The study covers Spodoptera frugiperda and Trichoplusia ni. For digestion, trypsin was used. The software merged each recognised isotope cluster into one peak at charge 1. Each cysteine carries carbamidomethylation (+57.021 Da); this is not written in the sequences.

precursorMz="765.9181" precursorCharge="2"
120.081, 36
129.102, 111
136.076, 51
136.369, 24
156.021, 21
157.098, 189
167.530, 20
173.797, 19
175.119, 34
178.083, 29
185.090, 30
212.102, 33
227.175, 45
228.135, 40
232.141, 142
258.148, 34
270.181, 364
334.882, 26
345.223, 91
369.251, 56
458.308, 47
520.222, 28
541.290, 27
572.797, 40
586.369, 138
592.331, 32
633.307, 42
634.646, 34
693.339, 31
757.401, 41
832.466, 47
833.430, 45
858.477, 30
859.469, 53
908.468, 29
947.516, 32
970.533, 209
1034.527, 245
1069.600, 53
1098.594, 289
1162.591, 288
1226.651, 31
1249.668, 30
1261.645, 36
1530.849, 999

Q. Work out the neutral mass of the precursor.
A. Computed: 1529.822 Da. Method: (m/z − 1.00728) × 2.

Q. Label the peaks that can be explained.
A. 175.119 y1 | 232.141 y2 | 345.223 y3 | 458.308 y4 | 586.369 y6 | 832.466 y8 | 1034.527 y10 | 1162.591 y11 | 1261.645 y12 | 157.098 b1 | 270.181 b2 | 369.251 b3 | 970.533 y10-CH4SO | 1098.594 y11-CH4SO | 572.797 y11-H2O^2+ | 129.102 a1 | 757.401 parent-NH3^2+ | 227.175 II internal | 228.135 VQ internal

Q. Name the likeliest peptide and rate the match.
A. [Carbamyl]-LLVQSDM[Oxidation]VGAIIGR, 90%

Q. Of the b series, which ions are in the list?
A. b1, b2 and b3.

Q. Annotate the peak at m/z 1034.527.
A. You are looking at y10 at m/z 1034.527, which corresponds to the last 10 residues (SDMVGAIIGR), charge 1+.

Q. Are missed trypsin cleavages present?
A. It has none.